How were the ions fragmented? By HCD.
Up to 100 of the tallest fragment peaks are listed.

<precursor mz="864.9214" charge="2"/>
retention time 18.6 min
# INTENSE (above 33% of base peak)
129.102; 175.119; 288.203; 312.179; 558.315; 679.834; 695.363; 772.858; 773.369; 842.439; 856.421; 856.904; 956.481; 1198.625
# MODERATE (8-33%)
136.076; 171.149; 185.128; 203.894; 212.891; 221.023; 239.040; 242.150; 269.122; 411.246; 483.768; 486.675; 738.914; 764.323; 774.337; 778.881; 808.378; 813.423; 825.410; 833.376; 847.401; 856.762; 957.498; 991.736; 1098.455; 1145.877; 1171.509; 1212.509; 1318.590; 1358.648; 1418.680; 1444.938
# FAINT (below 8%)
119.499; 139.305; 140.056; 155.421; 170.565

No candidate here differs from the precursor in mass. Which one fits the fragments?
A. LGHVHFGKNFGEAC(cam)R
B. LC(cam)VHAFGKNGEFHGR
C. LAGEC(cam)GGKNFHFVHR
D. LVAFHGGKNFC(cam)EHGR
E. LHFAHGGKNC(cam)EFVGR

C. Compare the matched b and y ions: 2 for A, 2 for B, 17 for C, 2 for D and 2 for E.

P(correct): 99%
Annotation:
mz,ion
175.119,y1
312.179,y2
411.246,y3
558.315,y4
695.363,y5
842.439,y6
956.481,y7
1198.625,y10
1358.648,y11
679.834,y11²⁺
772.858,y13²⁺
808.378,y14²⁺
185.128,b2
242.150,b3
773.369,b8
1171.509,b11
1318.590,b12
825.410,y6-NH3
856.421,prec-NH3²⁺